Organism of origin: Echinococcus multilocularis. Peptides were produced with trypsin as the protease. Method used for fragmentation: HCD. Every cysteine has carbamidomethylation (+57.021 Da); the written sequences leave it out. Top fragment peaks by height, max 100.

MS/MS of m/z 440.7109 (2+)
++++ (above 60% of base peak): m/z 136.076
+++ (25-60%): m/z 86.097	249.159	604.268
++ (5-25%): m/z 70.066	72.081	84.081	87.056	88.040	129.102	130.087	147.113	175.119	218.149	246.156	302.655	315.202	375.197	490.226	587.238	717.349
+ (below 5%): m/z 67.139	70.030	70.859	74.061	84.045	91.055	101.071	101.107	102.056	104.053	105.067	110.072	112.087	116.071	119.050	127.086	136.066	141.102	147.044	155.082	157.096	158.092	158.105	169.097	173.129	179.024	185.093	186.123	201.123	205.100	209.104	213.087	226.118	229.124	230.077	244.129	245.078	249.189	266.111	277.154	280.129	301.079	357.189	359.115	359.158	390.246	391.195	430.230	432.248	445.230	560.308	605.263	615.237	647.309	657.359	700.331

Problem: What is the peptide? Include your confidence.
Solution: YLNDEAR - 99%

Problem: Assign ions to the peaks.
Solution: 175.119 = y1+, 246.156 = y2+, 375.197 = y3+, 490.226 = y4+, 604.268 = y5+, 717.349 = y6+, 277.154 = b2+, 391.195 = b3+, 158.092 = y1-NH3+, 357.189 = y3-H2O+, 587.238 = y5-NH3+, 700.331 = y6-NH3+, 249.159 = a2+, 230.077 = internal ND, 245.078 = internal DE, 84.045 = imm(E-H2O), 86.097 = imm(L/I), 87.056 = imm(N), 88.040 = imm(D), 102.056 = imm(E), 112.087 = imm(R-NH3), 136.076 = imm(Y)

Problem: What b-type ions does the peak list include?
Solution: b2 and b3.

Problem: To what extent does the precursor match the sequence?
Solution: -1.6 ppm, based on a calculated m/z of 440.7116.

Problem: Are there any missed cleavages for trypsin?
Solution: No site was missed.